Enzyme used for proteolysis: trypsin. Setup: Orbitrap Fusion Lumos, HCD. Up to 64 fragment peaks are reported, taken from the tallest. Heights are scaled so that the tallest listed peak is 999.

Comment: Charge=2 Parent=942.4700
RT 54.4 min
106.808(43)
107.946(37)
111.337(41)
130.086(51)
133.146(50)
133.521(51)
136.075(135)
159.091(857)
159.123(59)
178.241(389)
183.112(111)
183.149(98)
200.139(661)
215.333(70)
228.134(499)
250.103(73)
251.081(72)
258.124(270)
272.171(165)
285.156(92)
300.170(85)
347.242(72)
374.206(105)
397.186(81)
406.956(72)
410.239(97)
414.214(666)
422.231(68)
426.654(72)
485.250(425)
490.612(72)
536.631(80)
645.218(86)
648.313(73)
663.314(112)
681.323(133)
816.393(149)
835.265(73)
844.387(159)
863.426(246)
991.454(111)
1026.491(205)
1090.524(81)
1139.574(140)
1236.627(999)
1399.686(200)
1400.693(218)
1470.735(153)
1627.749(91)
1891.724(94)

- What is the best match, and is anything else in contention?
  NLWAYPLYGSYYFVK [0.99]

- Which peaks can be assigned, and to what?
  - y7, 863.426
- y8, 1026.491
- y9, 1139.574
- y10, 1236.627
- y11, 1399.686
- y12, 1470.735
- b2, 228.134
- b3, 414.214
- b4, 485.250
- b5, 648.313
- y1-NH3, 130.086
- b3-NH3, 397.186
- a2, 200.139
- WA internal, 258.124
- LW internal, 300.170
- YPL internal, 374.206
- PLYGSY internal, 681.323
- imm(Y), 136.075
- imm(W), 159.091
- y11 M+1, 1400.693

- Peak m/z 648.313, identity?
  Peak m/z 648.313 -> b5: the first 5 residues (NLWAY), charge 1+.